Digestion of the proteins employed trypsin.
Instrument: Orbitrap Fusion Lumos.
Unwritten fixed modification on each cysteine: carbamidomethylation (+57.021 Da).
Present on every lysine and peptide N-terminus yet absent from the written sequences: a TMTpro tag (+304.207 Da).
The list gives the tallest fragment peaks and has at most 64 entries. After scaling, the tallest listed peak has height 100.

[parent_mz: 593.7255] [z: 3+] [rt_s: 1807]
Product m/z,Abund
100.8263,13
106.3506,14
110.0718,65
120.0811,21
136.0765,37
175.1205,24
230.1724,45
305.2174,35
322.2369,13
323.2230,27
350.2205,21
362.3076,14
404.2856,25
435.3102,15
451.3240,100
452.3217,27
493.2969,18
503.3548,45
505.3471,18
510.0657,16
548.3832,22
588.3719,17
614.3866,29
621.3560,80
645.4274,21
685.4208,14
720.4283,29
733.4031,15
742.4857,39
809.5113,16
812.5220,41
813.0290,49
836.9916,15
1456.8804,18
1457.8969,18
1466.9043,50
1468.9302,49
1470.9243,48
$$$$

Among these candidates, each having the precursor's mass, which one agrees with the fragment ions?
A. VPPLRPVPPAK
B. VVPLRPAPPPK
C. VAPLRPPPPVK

VVPLRPAPPPK (B). Looking at matched b and y ions, we get 2 for A, 6 for B and 2 for C.

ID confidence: 99%
Peak identities: y1 at 451.3240 | b2 at 503.3548 | y4 at 742.4857 | whole tag at 305.2174 | y3^2+ at 323.2230 | b1 at 404.2856 | y2 at 548.3832 | y3 at 645.4274